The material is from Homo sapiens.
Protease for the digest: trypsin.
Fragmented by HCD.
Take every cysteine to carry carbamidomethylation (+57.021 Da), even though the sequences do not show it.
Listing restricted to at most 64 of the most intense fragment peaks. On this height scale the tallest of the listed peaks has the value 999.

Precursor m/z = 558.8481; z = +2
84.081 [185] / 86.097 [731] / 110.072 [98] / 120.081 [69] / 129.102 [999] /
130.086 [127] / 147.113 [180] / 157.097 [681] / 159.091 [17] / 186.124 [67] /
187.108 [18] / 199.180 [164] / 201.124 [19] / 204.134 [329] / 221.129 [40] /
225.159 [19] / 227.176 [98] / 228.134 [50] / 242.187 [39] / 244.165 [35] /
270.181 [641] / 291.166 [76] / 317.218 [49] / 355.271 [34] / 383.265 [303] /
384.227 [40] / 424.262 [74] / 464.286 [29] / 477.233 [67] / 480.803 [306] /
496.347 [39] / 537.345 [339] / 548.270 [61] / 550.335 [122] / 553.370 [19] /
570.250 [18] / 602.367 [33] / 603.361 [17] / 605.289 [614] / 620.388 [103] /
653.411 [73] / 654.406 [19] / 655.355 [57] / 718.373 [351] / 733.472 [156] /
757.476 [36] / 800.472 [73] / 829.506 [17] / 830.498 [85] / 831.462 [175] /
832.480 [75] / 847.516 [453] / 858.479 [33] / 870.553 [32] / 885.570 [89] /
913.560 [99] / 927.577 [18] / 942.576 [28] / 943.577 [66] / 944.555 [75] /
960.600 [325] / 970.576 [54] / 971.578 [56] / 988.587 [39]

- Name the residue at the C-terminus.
  K = lysine.

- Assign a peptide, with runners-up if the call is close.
  (+43.01)-ILNLRFLGK
ID confidence: very high, 99%

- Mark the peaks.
  * 129.102 = a1
* 86.097 = imm. L/I
* 157.097 = b1
* 270.181 = b2
* 847.516 = y7
* 204.134 = y2
* 960.600 = y8
* 480.803 = y8++
* 84.081 = imm. K-NH3
* 147.113 = y1
* 733.472 = y6
* 130.086 = y1-NH3
* 550.335 = prec-NH3++
* 620.388 = y5
* 913.560 = b7
* 885.570 = a7
* 424.262 = y7++
* 653.411 = b5
* 800.472 = b6
* 120.081 = imm. F
* 186.124 = y2-H2O
* 943.577 = y8-NH3
* 971.578 = b8 isotope
* 970.576 = b8
* 228.134 = internal LN
* 317.218 = y3
* 384.227 = b3
* 242.187 = a2
* 464.286 = y4
* 187.108 = y2-NH3
* 603.361 = y5-NH3